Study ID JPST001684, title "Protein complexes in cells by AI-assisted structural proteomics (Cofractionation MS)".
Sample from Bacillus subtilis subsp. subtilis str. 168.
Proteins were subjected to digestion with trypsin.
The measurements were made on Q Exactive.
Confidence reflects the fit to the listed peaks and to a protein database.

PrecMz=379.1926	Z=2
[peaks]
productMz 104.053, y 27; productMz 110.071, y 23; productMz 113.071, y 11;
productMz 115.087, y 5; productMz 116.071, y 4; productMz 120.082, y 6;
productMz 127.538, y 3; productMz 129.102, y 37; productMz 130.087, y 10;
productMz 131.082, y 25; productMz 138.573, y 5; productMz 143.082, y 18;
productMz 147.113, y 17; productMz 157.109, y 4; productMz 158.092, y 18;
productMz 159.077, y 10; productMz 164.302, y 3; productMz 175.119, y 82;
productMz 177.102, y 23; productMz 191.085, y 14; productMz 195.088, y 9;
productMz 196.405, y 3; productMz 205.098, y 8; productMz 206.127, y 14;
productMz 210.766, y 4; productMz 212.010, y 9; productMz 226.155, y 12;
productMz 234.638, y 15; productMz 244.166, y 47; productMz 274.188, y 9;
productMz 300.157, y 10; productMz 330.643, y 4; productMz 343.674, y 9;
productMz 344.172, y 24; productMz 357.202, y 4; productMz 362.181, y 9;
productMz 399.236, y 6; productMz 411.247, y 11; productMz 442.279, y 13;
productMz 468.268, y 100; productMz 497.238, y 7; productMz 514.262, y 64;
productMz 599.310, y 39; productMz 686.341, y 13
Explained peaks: 468.268 y4+; 175.119 y1+; 599.310 y5+; 104.053 Imm-M; 131.082 a2+; 110.071 Imm-H; 158.092 y1-NH3+; 234.638 y4++; 686.341 y6+; 411.247 y3+; 159.077 b2+; 300.157 y5++; 195.088 internal-GH; 274.188 y2+; 343.674 y6++; 157.109 y1-H2O+
Proposed sequence: ASMGHVR 99%
Theoretical neutral mass: 756.3701 Da
Cleavages seen: 6 of 6
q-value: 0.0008
From protein: DNA topoisomerase 1 (topA, P39814)
Residues: 29-35
Organism: Bacillus subtilis
Observed mass: 756.371 Da
Residues whose order the peaks leave open: none